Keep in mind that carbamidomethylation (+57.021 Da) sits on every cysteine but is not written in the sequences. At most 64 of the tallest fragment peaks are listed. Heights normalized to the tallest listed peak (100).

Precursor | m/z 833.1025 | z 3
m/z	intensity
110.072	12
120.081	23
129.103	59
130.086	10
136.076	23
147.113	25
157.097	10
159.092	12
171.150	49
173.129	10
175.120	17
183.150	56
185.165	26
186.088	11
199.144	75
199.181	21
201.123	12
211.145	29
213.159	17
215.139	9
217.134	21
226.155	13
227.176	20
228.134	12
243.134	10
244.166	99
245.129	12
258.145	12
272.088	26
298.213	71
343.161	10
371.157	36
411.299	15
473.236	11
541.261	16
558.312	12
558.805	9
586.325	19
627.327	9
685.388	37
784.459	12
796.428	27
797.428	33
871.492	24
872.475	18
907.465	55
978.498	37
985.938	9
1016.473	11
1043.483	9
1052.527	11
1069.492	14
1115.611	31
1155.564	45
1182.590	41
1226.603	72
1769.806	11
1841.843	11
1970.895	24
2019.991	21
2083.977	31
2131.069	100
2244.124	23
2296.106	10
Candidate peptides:
1. GVPLTDSIRNEEAPFSVVLNDPK, firm, 99%
PTMs: none; Molecular formula: C110H177N29O37; Theoretical neutral mass: 2496.2860 Da; Share of listed intensity explained: 30%; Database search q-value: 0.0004; Protein: non-specific serine/threonine protein kinase (PK50, C8ZL74); Protein's organism: Trypanosoma brucei; Neutral mass: 2496.286 Da
Peak labels: F immonium (120.081), a2 (129.103), y1-NH3 (130.086), y1 (147.113), b2 (157.097), a3 (226.155), y2 (244.166), internal LND (343.161), y4 (473.236), y10^2 (558.312), y5 (586.325), y6 (685.388), y7 (784.459), y8 (871.492), y10 (1115.611), y19 (2131.069)

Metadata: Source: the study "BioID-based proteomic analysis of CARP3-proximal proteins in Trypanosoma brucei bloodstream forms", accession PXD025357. Origin (species): Trypanosoma brucei. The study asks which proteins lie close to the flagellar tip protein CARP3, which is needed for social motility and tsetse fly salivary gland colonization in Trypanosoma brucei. Recorded for this sample: material: cells; time: bloodstream form. Digestion: trypsin. Mass spectrometer: Q Exactive. The peak lists were processed by MaxQuant, which moves fragments of known charge to their 1+ m/z.